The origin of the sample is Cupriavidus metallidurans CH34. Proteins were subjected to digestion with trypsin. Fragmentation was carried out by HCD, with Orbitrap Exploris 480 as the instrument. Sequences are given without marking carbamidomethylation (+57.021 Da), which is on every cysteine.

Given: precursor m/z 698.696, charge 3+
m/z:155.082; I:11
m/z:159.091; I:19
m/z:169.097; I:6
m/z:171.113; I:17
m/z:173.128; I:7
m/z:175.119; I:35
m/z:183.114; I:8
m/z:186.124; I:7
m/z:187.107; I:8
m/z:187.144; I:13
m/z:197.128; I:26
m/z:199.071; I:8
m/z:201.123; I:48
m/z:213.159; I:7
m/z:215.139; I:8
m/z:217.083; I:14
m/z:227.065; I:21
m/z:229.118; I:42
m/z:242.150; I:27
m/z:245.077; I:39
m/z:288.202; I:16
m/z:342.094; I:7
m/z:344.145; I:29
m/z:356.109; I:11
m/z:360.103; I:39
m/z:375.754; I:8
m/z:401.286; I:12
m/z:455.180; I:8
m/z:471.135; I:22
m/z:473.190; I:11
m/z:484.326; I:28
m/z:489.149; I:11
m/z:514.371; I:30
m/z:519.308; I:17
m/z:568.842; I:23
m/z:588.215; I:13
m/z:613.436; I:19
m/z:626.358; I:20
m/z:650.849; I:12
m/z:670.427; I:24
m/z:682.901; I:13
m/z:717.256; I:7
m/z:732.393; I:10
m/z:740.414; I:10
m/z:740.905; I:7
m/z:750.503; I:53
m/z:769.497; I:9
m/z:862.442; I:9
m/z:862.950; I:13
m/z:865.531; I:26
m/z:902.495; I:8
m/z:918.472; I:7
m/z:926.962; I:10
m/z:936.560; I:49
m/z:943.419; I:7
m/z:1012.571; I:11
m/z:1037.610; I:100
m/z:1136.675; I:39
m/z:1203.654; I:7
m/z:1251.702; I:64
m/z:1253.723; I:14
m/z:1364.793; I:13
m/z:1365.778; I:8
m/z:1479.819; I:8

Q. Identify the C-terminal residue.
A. Arginine, written R.

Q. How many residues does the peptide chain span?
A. A total of 19 residues.

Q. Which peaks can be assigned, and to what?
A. 171.113 -> internal AV, 173.128 -> internal VT-CO, 175.119 -> y1, 183.114 -> internal VT-H2O, 201.123 -> internal VT, 213.159 -> internal VL, 217.083 -> internal ED-CO, 227.065 -> internal ED-H2O, 229.118 -> internal VE, 242.150 -> b3, 245.077 -> internal ED, 288.202 -> y2, 342.094 -> internal DED-H2O, 344.145 -> internal VED, 360.103 -> internal DED, 375.754 -> y6^2+, 401.286 -> y3, 473.190 -> internal VEDE, 489.149 -> internal EDED, 514.371 -> y4, 519.308 -> y9^2+, 568.842 -> y10^2+, 613.436 -> y5, 626.358 -> y11^2+, 682.901 -> y12^2+, 740.414 -> y13^2+, 750.503 -> y6, 862.442 -> y15^2+, 862.950 -> y15^2+ iso1, 865.531 -> y7, 926.962 -> y16^2+, 936.560 -> y8, 1037.610 -> y9, 1136.675 -> y10, 1251.702 -> y11, 1364.793 -> y12, 1479.819 -> y13

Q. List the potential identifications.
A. AAVEDEDLDVTADHVLILR
Confidence: 99%

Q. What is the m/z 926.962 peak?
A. You are looking at y16^2+ at m/z 926.962, which corresponds to the last 16 residues (EDEDLDVTADHVLILR), charge 2+.